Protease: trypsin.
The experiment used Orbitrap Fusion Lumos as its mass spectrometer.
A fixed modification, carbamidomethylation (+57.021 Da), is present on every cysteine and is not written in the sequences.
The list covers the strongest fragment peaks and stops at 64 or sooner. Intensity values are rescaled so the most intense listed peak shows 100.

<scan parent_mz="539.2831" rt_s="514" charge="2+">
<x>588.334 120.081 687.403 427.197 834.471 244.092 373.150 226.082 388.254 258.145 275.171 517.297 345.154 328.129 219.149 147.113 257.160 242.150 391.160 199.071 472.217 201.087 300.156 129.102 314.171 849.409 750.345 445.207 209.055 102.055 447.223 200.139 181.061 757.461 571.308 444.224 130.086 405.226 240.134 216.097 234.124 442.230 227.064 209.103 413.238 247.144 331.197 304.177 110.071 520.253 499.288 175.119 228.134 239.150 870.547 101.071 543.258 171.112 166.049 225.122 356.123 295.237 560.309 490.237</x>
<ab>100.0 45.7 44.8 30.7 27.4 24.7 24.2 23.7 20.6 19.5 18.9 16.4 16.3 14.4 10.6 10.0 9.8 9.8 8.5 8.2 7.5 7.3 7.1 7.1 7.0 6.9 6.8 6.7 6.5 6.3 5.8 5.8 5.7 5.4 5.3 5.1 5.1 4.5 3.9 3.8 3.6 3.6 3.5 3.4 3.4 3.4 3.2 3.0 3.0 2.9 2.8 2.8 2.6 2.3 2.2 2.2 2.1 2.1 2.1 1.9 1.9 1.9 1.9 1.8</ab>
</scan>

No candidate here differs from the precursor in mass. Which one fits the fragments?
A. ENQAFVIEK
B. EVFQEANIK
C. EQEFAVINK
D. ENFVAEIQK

Answer: D
b and y ions matched: 3 for A, 1 for B, 1 for C and 9 for D.

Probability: 0.99
Fragment annotation: 588.334 -> y5, 120.081 -> imm. F, 687.403 -> y6, 834.471 -> y7, 244.092 -> b2, 373.150 -> b3-H2O, 226.082 -> b2-H2O, 388.254 -> y3, 258.145 -> y2-NH3, 275.171 -> y2, 517.297 -> y4, 219.149 -> internal-FV-CO, 147.113 -> y1, 257.160 -> y2-H2O, 242.150 -> internal-IQ, 391.160 -> b3, 472.217 -> b4-H2O, 201.087 -> internal-AE, 300.156 -> internal-VAE, 129.102 -> y1-H2O, 314.171 -> internal-AEI, 102.055 -> a1, 447.223 -> internal-FVAE, 571.308 -> y5-NH3, 130.086 -> y1-NH3, 216.097 -> a2, 442.230 -> internal-AEIQ, 227.064 -> b2-NH3, 413.238 -> internal-VAEI, 247.144 -> internal-FV, 499.288 -> y4-H2O, 101.071 -> imm. Q, 543.258 -> b5-H2O, 171.112 -> internal-VA